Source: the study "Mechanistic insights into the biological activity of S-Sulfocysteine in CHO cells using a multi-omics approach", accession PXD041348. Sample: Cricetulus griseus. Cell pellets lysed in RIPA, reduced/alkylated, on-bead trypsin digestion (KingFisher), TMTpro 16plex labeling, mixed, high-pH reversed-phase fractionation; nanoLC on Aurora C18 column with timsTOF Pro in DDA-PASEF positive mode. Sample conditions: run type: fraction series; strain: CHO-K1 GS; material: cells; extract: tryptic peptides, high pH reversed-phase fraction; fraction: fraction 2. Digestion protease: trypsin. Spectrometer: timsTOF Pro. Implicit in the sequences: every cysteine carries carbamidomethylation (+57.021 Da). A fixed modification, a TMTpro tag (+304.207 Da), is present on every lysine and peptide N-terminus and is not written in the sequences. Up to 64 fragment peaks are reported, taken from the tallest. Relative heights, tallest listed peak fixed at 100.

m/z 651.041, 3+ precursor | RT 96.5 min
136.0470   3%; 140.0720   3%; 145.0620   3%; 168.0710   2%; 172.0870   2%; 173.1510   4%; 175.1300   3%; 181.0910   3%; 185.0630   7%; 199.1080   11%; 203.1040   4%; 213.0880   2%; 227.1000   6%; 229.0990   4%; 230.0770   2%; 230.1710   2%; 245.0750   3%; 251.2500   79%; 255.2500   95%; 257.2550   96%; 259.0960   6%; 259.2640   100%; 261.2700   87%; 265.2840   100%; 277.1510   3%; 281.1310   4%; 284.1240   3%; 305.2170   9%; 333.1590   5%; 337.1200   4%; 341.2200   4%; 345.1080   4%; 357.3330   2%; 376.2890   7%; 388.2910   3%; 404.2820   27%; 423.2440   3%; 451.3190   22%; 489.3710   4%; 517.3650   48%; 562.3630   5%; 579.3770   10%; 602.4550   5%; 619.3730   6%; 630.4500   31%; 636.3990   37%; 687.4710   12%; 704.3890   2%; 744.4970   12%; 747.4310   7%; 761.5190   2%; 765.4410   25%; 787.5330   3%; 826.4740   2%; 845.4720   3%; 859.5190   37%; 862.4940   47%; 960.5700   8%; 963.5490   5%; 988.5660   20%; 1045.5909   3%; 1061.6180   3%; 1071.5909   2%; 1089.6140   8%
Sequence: VLIGGDETPEGQK (99%)
Molecular formula: C73[13C]14H145N17[15N]4O28; Calculated monoisotopic mass: 1950.0919 Da; Matched intensity: 37%; Backbone bonds with an ion: 12 of 12; Order taken from the database: none
Peak assignments: 230.0770 -> int GGD, 284.1240 -> int PEG, 341.2200 -> int LIGG, 376.2890 -> a(1), 404.2820 -> b(1), 451.3190 -> y(1), 489.3710 -> a(2), 517.3650 -> b(2), 579.3770 -> y(2), 602.4550 -> a(3), 619.3730 -> y(3)-NH3, 630.4500 -> b(3), 636.3990 -> y(3), 687.4710 -> b(4), 744.4970 -> b(5), 747.4310 -> y(4)-H2O, 765.4410 -> y(4), 845.4720 -> y(5)-NH3, 859.5190 -> b(6), 862.4940 -> y(5), 960.5700 -> a(7), 963.5490 -> y(6), 988.5660 -> b(7), 1061.6180 -> a(8), 1071.5909 -> b(8)-H2O, 1089.6140 -> b(8)